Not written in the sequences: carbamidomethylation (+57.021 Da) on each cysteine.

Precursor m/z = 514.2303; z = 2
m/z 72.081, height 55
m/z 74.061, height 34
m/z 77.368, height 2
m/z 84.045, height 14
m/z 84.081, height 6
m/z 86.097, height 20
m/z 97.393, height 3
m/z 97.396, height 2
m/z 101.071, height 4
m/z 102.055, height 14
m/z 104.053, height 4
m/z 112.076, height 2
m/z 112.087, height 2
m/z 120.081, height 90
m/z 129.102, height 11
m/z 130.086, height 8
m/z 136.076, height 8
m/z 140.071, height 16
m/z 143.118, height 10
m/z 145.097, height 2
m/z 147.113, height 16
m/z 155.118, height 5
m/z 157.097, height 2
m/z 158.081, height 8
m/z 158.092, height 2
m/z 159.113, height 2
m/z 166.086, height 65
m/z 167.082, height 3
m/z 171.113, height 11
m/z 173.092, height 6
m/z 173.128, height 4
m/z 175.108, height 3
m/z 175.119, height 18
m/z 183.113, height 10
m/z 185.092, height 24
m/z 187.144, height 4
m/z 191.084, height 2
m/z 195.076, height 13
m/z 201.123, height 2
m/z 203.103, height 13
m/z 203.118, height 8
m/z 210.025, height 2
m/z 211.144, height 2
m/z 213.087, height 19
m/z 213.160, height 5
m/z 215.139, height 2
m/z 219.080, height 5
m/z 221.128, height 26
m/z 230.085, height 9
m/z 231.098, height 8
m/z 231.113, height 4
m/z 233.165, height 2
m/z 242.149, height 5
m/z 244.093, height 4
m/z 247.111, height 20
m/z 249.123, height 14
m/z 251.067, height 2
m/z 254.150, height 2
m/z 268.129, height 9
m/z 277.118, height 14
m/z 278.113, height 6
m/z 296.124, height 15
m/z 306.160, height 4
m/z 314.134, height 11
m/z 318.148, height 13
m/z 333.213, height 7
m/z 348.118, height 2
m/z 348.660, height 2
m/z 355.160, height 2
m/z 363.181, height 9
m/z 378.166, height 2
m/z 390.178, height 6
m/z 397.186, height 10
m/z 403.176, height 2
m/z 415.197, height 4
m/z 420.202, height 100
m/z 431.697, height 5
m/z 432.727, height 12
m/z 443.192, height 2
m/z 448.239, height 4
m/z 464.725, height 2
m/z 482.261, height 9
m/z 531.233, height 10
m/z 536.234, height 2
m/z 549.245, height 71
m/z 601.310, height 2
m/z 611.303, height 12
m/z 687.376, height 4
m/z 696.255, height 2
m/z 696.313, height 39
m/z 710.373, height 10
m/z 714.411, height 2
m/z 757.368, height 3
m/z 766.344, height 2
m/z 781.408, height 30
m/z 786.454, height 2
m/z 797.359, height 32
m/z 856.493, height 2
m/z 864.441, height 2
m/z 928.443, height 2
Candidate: ETTFEGGMR
Probability: 99%
Calculated mass: 1026.4440 Da
Error: +1.9 ppm
Cleavages seen: 7 of 8
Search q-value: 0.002
Order taken from the database: E1-T2
What each peak is: 420.202 is y4; 120.081 is imm(F); 549.245 is y5; 696.313 is y6; 74.061 is imm(T); 797.359 is y7; 213.087 is b2-H2O; 175.119 is y1; 84.045 is imm(E-H2O); 102.055 is a1; 203.103 is a2; 314.134 is b3-H2O; 531.233 is y5-H2O; 363.181 is y3; 231.098 is b2; 390.178 is y7-H2O++; 244.093 is internal-EGG; 306.160 is y2; 104.053 is imm(M); 403.176 is y4-NH3; 158.092 is y1-NH3; 112.087 is imm(R-NH3); 348.660 is y6++; 378.166 is internal-TFE

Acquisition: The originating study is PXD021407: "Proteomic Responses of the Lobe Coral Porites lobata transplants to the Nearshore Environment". The sample was obtained from Porites lobata. Sample details: material: coral fragment; extract: host S9 post-mitochondrial protein fraction, tryptic digest. enzyme=trypsin. Run on Q Exactive, fragmented with HCD.